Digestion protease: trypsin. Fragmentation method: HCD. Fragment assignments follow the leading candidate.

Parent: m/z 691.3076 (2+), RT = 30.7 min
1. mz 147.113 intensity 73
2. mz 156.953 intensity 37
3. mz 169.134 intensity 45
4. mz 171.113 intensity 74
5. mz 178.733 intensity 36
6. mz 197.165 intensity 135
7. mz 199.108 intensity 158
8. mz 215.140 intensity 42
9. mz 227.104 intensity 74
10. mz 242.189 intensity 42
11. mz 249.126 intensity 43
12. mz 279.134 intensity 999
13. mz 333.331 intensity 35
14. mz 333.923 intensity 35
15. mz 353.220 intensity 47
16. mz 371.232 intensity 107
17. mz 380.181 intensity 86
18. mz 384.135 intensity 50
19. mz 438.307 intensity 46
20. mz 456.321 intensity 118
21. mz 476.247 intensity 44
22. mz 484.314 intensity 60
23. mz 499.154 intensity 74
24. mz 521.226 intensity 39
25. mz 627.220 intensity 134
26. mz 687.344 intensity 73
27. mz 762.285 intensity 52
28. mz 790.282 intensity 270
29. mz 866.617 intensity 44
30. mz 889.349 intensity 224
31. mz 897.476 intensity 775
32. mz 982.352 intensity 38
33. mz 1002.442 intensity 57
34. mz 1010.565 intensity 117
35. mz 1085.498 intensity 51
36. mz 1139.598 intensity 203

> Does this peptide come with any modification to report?
No reportable modification.

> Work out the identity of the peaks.
279.13  y2+
380.18  y3+
384.14  b3+
627.22  b5+
790.28  b6+
889.35  b7+
1002.44  b8+
762.29  a6+
171.11  internal TP-CO
199.11  internal TP
215.14  internal IT

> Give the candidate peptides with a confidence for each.
1) MDHDQYVITPY (almost certain, 99%)

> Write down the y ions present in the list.
y2 and y3.

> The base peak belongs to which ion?
The peak at m/z 279.134 comes from y2+, that is, the last 2 residues (PY), charge 1+.

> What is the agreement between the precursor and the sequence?
Theoretical m/z = 691.3083, thus error = -1.0 ppm.

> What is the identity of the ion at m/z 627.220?
The peak at m/z 627.220 belongs to b5+, i.e. the first 5 residues (MDHDQ), charge 1+.